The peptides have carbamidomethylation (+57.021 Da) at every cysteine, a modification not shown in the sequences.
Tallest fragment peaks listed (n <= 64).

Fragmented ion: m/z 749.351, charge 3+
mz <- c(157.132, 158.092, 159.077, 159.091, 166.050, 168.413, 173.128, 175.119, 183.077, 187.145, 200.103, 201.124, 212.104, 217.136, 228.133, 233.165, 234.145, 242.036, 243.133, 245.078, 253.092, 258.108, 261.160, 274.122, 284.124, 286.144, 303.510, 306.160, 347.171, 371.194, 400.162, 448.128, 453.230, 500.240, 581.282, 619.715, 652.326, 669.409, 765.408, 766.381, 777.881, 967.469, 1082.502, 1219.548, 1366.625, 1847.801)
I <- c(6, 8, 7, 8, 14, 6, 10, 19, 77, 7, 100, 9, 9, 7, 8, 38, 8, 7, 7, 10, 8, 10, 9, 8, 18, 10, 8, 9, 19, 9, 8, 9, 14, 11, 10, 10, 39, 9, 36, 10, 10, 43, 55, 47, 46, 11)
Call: AQFLEQYFHDSDLAQFMR [near certain]
PTMs: none
Chemical formula: C102H144N26O30S
Calculated mass: 2245.0262 Da
Bond coverage: 12 of 17
Observed mass: 2245.031 Da
Residues whose order the peaks leave open: A1-Q2, L4-F8
Identified fragments: 158.092: y1-17 | 175.119: y1 | 183.077: b2-17 | 200.103: b2 | 233.165: internal FL-28 | 243.133: internal LE | 253.092: internal HD | 258.108: internal EQ | 261.160: internal FL | 306.160: y2 | 347.171: b3 | 371.194: internal LEQ | 400.162: internal FHD | 453.230: y3 | 581.282: y4 | 652.326: y5 | 765.408: y6 | 967.469: y8 | 1082.502: y9 | 1219.548: y10 | 1366.625: b11

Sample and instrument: Species: Homo sapiens. Sample details: material: colon mucosa biopsy; clinical group: rheumatoid arthritis, gastrointestinal healthy; method: label-free LC-MS/MS, Q Exactive Plus, positive DDA. Ions fragmented via HCD.